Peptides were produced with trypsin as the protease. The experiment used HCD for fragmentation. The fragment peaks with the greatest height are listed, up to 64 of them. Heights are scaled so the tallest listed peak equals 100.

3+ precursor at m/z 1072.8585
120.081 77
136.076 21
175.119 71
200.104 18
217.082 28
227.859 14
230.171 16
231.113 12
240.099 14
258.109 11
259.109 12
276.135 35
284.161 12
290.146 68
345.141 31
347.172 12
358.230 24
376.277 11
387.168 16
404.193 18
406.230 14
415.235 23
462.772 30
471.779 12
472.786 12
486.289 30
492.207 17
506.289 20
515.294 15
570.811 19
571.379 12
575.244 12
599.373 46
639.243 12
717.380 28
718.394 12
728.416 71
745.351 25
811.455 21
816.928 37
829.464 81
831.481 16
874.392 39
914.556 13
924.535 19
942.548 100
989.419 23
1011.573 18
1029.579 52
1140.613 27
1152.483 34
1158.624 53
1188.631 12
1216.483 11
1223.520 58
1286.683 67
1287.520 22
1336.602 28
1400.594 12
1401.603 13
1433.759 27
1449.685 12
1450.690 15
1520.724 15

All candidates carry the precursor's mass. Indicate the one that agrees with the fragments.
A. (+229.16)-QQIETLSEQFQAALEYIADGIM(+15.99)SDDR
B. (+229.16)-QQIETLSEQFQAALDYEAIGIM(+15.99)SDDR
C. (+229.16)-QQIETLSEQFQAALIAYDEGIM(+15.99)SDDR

The answer is C. Count of matched b and y ions: 15 for A, 15 for B and 17 for C.

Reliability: 99%
Identified fragments:
175.12	y1
290.15	y2
492.21	y4
639.24	y5
1216.48	y10
1287.52	y11
1400.59	y12
358.23	b1
486.29	b2
599.37	b3
728.42	b4
829.46	b5
942.55	b6
1029.58	b7
1158.62	b8
1286.68	b9
1433.76	b10
575.24	y5-CH4SO
745.35	y7-CH4SO
874.39	y8-CH4SO
989.42	y9-CH4SO
1152.48	y10-CH4SO
1223.52	y11-CH4SO
1336.60	y12-CH4SO
1449.69	y13-CH4SO
1520.72	y14-CH4SO
811.46	b5-H2O
924.54	b6-H2O
1011.57	b7-H2O
1140.61	b8-H2O
571.38	a3
914.56	a6
200.10	internal QA
217.08	internal SE
240.10	internal EQ-H2O
258.11	internal EQ
276.14	internal QF
345.14	internal SEQ
347.17	internal FQA
404.19	internal QFQ
120.08	imm(F)
136.08	imm(Y)
230.17	cleaved tag
1401.60	y12 13C
1450.69	y13-CH4SO 13C